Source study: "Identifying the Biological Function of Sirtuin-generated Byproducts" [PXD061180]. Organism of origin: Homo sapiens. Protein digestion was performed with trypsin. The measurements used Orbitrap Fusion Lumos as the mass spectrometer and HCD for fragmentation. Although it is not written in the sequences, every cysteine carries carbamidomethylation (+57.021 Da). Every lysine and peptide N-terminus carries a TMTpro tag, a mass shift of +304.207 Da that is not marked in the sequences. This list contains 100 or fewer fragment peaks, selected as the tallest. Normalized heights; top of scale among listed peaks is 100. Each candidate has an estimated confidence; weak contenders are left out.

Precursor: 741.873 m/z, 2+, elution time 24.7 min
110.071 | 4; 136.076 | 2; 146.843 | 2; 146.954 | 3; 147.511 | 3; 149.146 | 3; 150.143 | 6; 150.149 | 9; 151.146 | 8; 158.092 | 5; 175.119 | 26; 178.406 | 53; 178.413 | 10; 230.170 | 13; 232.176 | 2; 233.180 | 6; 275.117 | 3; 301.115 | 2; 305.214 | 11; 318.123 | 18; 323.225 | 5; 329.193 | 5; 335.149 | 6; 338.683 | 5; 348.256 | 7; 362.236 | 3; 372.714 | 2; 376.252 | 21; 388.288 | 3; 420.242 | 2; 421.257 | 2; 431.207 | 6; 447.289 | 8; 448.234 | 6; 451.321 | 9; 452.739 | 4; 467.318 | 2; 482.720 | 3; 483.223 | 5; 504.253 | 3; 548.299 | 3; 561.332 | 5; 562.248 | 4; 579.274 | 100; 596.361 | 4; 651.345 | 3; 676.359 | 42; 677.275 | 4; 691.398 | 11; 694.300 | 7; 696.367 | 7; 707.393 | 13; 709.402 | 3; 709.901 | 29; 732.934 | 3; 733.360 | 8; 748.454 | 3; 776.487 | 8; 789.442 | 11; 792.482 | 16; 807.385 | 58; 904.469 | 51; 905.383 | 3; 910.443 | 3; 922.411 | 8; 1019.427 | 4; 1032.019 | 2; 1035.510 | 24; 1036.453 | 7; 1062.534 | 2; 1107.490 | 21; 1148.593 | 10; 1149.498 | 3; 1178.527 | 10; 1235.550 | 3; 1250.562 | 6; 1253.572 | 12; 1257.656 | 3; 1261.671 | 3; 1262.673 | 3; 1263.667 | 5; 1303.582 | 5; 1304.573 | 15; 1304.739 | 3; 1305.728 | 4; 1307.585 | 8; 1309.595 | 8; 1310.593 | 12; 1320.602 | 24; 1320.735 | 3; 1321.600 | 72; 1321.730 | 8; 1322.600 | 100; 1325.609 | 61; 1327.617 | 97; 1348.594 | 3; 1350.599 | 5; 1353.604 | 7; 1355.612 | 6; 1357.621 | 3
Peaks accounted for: y1 +R at 175.119, y2 +C at 335.149, y3 +I at 448.234, y4 +M at 579.274, y5 +D at 694.300, y6 +I at 807.385, y7 +D at 922.411, y8 +N at 1036.453, y9 +A at 1107.490, b1 +A at 376.252, b2 +A at 447.289, b3 +N at 561.332, b4 +D at 676.359, b5 +I at 789.442, b6 +D at 904.469, b7 +M at 1035.510, b8 +I at 1148.593, y1-NH3 at 158.092, y2-NH3 at 318.123, y3-NH3 at 431.207, y4-NH3 at 562.248, y5-NH3 at 677.275, y7-NH3 at 905.383, y8-NH3 at 1019.427, a1 at 348.256, precursor-NH3^2 at 733.360, internal AND at 301.115, whole tag at 305.214
Best match: AANDIDMICR (confidence 0.99)
PTMs: only the fixed ones | Molecular formula: C54[13C]7H104N16[15N]2O20S2 | Protein: Serine/threonine-protein phosphatase 4 catalytic subunit (PPP4C, P60510) | Location: 227-236 | Protein's organism: Homo sapiens | Observed mass: 1481.731 Da | Specificity: one end was not made by the enzyme | Order taken from the database: none